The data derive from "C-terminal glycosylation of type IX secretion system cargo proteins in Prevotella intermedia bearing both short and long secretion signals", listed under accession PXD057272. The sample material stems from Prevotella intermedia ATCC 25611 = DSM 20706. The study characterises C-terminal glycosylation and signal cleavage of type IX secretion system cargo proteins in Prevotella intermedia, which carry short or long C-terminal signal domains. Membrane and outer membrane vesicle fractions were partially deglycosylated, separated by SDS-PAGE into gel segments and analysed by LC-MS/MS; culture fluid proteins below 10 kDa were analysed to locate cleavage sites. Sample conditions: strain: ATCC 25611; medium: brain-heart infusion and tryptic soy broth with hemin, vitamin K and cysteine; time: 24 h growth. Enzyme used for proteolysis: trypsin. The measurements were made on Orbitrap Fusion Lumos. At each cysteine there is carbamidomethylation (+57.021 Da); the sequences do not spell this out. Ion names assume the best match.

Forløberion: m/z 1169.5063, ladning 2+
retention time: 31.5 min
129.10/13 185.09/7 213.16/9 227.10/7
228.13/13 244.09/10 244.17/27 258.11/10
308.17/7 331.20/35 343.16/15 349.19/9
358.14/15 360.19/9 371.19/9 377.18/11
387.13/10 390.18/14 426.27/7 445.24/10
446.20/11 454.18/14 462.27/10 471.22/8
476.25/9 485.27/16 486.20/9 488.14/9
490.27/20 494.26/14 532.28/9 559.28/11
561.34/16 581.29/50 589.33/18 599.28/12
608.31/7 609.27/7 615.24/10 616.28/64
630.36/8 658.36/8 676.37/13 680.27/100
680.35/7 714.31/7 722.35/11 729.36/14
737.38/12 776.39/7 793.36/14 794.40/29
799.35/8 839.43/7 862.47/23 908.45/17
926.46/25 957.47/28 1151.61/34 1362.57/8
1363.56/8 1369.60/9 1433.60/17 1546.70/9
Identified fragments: [(454.18, "y3"), (680.27, "y5"), (793.36, "y6"), (228.13, "b2"), (343.16, "b3"), (471.22, "b4"), (599.28, "b5"), (129.10, "y1-H2O"), (390.18, "y3-CH4SO"), (616.28, "y5-CH4SO"), (729.36, "y6-CH4SO"), (1362.57, "y11-CH4SO"), (1433.60, "y12-CH4SO")]
Leading candidate: INDQQEIAEQM[+15.9949]NDLPECM[+15.9949]K
Estimated probability: 90%
Could also be: -
PTMs: oxidation on M11 and oxidation on M18
Elemental formula: C93H152N26O38S3
Calculated monoisotopic mass: 2336.9923 Da
Protein: ATP synthase subunit alpha (atpA, A0A0H5B643)
Location: 313-331
Order not fixed by the main ion series: I1-N2, E6-D13, P15-E16, C17-K19